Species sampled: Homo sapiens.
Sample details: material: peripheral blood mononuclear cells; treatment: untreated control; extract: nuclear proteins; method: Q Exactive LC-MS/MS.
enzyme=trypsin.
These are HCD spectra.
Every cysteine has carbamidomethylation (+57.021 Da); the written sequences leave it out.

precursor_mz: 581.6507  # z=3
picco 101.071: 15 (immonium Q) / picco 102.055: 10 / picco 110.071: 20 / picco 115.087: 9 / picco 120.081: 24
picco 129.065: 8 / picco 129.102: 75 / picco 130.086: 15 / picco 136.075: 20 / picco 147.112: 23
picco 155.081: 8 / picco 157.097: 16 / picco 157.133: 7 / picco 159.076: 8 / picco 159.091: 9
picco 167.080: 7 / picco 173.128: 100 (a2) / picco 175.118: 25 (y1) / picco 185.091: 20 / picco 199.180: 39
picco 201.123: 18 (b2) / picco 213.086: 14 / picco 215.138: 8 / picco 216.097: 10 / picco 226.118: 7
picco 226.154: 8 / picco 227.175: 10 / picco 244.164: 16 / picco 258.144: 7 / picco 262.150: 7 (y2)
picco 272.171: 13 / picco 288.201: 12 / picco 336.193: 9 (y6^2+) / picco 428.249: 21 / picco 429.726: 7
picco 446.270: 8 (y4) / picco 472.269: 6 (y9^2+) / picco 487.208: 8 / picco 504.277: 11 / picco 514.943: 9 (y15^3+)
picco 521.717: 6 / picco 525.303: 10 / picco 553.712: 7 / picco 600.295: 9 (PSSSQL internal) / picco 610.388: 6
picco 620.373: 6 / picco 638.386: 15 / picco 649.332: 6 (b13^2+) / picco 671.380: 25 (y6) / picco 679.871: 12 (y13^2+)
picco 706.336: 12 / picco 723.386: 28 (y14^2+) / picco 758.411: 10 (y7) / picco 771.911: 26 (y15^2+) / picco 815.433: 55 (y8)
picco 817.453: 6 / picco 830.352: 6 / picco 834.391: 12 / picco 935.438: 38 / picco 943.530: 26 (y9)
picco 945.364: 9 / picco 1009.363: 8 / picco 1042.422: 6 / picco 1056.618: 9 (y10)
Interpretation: SLPSSSQLKGSPQAISR, 99%
Modified residues: none
Chemical formula: C73H127N23O26
Monoisotopic mass: 1741.9323 Da
Explained intensity: 40%
Backbone bonds with an ion: 11 of 16
Species: Homo sapiens
Residues the ladder does not order: S1-L2, S5-Q7, P12-Q13, A14-I15